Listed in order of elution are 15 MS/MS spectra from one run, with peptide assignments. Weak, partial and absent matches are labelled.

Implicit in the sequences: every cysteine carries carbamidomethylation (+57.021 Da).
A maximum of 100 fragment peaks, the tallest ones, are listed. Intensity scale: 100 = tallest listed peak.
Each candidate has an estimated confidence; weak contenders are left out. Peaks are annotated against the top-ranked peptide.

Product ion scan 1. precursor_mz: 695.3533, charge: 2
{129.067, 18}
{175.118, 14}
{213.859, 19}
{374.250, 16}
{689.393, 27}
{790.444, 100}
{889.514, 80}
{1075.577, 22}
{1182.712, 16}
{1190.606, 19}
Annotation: 175.118: y1 +R, 374.250: y3 +AK, 689.393: y6 +SID, 790.444: y7 +T, 889.514: y8 +V, 1075.577: y10 +GE, 1190.606: y11 +D, 129.067: b2 +GA
Candidate: GAADGEVTSIDAKR
Confidence: firm, 99%
Close rivals: none
Chemical formula: C56H96N18O23 | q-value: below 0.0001 | Order not shown by the fragments: G1-A2, G5-E6, S9-D11, A12-K13

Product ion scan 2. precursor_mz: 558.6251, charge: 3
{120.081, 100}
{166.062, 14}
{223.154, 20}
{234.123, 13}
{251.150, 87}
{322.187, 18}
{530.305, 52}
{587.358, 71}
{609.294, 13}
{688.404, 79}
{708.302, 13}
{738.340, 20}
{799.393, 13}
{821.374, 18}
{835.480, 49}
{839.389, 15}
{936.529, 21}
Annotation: 587.358: y6, 688.404: y7 +T, 835.480: y8 +F, 936.529: y9 +T, 251.150: b2 +LH, 322.187: b3 +A, 609.294: b6 +GTE, 738.340: b7 +E, 839.389: b8 +T, 821.374: b8-H2O, 223.154: a2, 120.081: imm(F)
Candidate: LHAGTEETFTGIRGGK
Confidence: good, 90%
Close rivals: none
Chemical formula: C72H116N22O24 | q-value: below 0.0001 | Order not shown by the fragments: L1-H2, G4-E6, G11-K16

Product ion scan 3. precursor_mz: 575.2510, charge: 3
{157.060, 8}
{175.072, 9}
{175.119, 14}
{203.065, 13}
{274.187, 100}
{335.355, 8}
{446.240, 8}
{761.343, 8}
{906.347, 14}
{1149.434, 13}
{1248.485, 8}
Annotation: 175.119: y1 +R, 274.187: y2 +V, 446.240: y4 +GD, 761.343: y13^2, 203.065: b2 +SD, 175.072: a2
Candidate: SDVQDMRDMAEGDVR
Confidence: good, 90%
Close rivals: none
Chemical formula: C66H110N22O28S2 | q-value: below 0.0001 | Order not shown by the fragments: S1-D2, V3-E11, G12-D13

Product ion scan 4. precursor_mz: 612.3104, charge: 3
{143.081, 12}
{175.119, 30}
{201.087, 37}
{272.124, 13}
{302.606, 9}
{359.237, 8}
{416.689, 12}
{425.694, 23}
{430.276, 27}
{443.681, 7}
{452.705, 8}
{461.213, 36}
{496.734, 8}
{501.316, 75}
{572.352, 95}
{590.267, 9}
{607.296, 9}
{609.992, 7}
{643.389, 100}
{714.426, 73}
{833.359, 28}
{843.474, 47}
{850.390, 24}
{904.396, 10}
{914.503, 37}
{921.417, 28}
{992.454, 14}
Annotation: 175.119: y1 +R, 359.237: y3 +LA, 430.276: y4 +A, 501.316: y5 +A, 572.352: y6 +A, 643.389: y7 +A, 714.426: y8 +A, 843.474: y9 +E, 914.503: y10 +A, 607.296: b6, 850.390: b8 +NE, 425.694: b8^2, 921.417: b9 +A, 461.213: b9^2, 992.454: b10 +A, 496.734: b10^2, 590.267: b6-NH3, 833.359: b8-NH3, 416.689: b8-H2O^2, 904.396: b9-NH3, 143.081: int AA, 201.087: int EA, 272.124: int EAA
Candidate: QAQHAANEAAEAAAAALAR
Confidence: firm, 99%
Close rivals: none
Chemical formula: C75H123N27O27 | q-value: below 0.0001 | Order not shown by the fragments: Q1-A6, N7-E8, L17-A18

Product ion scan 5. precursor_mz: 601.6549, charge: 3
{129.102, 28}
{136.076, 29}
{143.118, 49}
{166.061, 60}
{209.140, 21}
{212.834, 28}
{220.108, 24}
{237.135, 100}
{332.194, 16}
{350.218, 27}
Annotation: 332.194: y3 +ANK, 237.135: b2 +VH, 350.218: b3 +L, 129.102: y1-H2O, 209.140: a2, 136.076: imm(Y)
Candidate: VHLYEAGVGREFLANK
Confidence: tentative, 60%
Close rivals: other, tentative, 40%

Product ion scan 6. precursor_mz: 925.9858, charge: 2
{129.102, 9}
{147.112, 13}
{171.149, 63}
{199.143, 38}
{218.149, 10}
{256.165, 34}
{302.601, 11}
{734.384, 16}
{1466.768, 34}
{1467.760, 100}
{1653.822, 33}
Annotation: 147.112: y1 +K, 218.149: y2 +A, 1466.768: y13, 199.143: b2 +VV, 256.165: b3 +G, 129.102: y1-H2O, 171.149: a2
Candidate: VVGEPFSEERYGIGLAK
Confidence: good, 90%
Close rivals: none
Chemical formula: C84H131N21O26 | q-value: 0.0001 | Order not shown by the fragments: P5-L15

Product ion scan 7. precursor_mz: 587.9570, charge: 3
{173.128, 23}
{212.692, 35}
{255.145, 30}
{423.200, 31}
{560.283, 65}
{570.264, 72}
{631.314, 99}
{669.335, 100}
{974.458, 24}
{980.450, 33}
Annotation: 560.283: y5, 631.314: y6 +A, 980.450: y9 +DSF, 423.200: b4, 570.264: b5 +F, 669.335: b6 +V, 255.145: y2-NH3
Candidate: GHEVFVIDSFANSSPR
Confidence: good, 90%
Close rivals: none
Chemical formula: C78H116N22O25 | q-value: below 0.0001 | Order not shown by the fragments: G1-V4, D8-F10, N12-R16

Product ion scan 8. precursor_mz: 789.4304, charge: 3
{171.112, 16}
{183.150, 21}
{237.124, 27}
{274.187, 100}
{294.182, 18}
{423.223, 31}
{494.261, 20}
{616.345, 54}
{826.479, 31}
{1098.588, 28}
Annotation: 274.187: y2 +VR, 616.345: y6, 826.479: y8 +PI, 1098.588: y22^2, 171.112: b2 +VA
Candidate: VAGTELGGVRIDSGDLPIVAGDVR
Confidence: tentative, 60%
Close rivals: other, tentative, 40%

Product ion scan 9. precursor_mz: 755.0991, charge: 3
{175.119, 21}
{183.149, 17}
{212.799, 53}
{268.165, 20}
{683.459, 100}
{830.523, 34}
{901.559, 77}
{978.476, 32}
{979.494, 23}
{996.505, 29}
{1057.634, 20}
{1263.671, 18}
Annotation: 175.119: y1 +R, 683.459: y6, 830.523: y7 +F, 901.559: y8 +A, 1057.634: y10 +GV, 996.505: b9, 1263.671: b12 +PLG, 978.476: b9-H2O, 268.165: int PLG
Candidate: TLDVHESTLPLGVAFPAIVKR
Confidence: good, 90%
Close rivals: none
Chemical formula: C104H171N27O29 | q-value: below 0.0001 | Order not shown by the fragments: T1-L9, P10-L11, P16-K20

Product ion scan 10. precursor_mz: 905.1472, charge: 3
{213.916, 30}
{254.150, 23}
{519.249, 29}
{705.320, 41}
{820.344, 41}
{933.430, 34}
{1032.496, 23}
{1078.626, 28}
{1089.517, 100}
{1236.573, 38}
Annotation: 519.249: y5, 705.320: y7 +AD, 820.344: y8 +D, 933.430: y9 +I, 1032.496: y10 +V, 1089.517: y11 +G, 1236.573: y12 +F, 1078.626: b11, 254.150: b3-H2O
Candidate: ATVAGIRQPLALASQFGVIDADAESGR
Confidence: good, 90%
Close rivals: none
Chemical formula: C117H193N35O39 | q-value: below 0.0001 | Order not shown by the fragments: A1-A11, L12-Q15, A21-D22, A23-R27

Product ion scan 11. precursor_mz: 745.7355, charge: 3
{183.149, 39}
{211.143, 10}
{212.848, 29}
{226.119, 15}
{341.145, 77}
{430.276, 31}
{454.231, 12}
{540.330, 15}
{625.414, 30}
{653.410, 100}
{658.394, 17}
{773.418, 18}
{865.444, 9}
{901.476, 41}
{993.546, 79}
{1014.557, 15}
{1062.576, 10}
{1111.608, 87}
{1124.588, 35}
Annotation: 430.276: y4, 658.394: y6 +LD, 773.418: y7 +D, 901.476: y8 +Q, 1014.557: y9 +L, 1111.608: y10 +P, 540.330: b6, 653.410: b7 +L, 993.546: b10 +PQD, 1124.588: b11 +M, 625.414: a7, 183.149: int LP-CO, 211.143: int LP, 226.119: int PQ, 341.145: int PQD, 454.231: int LPQD
Candidate: RGGLGVLPQDMPLQDLDAAIR
Confidence: good, 90%
Close rivals: none
Chemical formula: C96H163N29O30S | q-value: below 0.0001 | Order not shown by the fragments: R1-V6, P8-D10, L16-D17, A18-R21

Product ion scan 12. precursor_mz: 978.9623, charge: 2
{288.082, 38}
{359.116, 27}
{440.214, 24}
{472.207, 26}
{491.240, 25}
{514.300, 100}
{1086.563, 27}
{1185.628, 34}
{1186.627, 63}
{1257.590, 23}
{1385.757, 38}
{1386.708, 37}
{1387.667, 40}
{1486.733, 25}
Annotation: 491.240: y5, 1257.590: y11, 288.082: b3 +GDD, 359.116: b4 +A, 472.207: b5 +L
Candidate: GDDALVEYFNTQLTDGAK
Confidence: good, 90%
Close rivals: none
Chemical formula: C85H129N21O32 | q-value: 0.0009 | Order not shown by the fragments: G1-D3, V6-E7, Y8-L13, T14-K18

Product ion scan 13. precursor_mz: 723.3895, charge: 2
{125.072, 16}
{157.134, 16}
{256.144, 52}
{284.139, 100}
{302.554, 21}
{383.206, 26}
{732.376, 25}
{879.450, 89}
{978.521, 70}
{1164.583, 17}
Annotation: 732.376: y6, 879.450: y7 +F, 978.521: y8 +V, 1164.583: y9 +W, 157.134: a2, 256.144: int PW-CO, 284.139: int PW, 383.206: int PWV
Candidate: AIPWVFAWTQAR
Confidence: good, 90%
Close rivals: none
Chemical formula: C71H100N18O15 | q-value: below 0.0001 | Order not shown by the fragments: A1-P3, A7-R12

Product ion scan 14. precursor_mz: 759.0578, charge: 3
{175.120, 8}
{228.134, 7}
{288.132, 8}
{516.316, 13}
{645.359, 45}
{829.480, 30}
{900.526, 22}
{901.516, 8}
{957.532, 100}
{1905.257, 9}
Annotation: 175.120: y1 +R, 516.316: y4 +EIV, 645.359: y5 +E, 829.480: y7 +AL, 900.526: y8 +A, 957.532: y9 +G, 288.132: b3-H2O, 228.134: int LN
Candidate: ASFTAEQLNENIGAALEEIVR
Confidence: good, 90%
Close rivals: none
Chemical formula: C98H159N27O35 | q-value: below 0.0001 | Order not shown by the fragments: A1-I12, A15-L16, E18-V20

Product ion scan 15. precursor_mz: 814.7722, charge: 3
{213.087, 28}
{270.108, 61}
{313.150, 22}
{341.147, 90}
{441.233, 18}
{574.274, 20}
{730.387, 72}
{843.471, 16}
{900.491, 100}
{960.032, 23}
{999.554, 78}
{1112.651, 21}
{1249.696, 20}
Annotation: 730.387: y8, 843.471: y9 +I, 900.491: y10 +G, 999.554: y11 +V, 1112.651: y12 +L, 1249.696: y13 +H, 213.087: int PD, 270.108: int PDG, 341.147: int PDGA, 441.233: int PTEL
Candidate: ALPDGAPTELVEHLVGIGEAVAAGR
Confidence: good, 90%
Close rivals: none
Chemical formula: C107H176N30O35 | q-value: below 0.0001 | Order not shown by the fragments: A1-E12, G18-R25

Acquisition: Species sampled: Microbacterium sp. The sample: strain: Viu2A. For digestion, trypsin was used. Measured on Q Exactive HF.